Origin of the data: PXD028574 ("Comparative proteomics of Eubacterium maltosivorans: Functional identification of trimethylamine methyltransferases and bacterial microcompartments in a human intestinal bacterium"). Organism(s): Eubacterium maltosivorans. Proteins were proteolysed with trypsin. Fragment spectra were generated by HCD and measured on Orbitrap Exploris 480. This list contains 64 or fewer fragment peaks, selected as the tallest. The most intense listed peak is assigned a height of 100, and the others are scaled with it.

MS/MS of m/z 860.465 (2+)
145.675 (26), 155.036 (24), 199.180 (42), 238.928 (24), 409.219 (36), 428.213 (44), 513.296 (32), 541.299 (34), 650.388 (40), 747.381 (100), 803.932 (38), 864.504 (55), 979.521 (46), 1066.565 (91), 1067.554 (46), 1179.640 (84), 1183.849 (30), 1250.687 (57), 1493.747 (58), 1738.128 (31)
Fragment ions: 409.219 -> y3 +YAR, 650.388 -> y5 +KI, 864.504 -> y7 +VD, 979.521 -> y8 +D, 1066.565 -> y9 +S, 1179.640 -> y10 +L, 1250.687 -> y11 +A, 1493.747 -> y14 +GDA, 747.381 -> y14²⁺, 803.932 -> y15²⁺ +L, 541.299 -> b6, 199.180 -> a2
Leading candidate: ILGDAALSDVDKIYAR
Estimated confidence: very strong
Modifications: none
Calculated monoisotopic mass: 1718.9203 Da
Explained intensity: 73%
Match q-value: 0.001
Protein: V-type ATP synthase beta chain (atpB, A0A4P9C4Y7)
Species: Eubacterium maltosivorans
Cleavage: one end was not made by the enzyme
Order not fixed by the main ion series: G3-A5, V10-D11, K12-I13, Y14-R16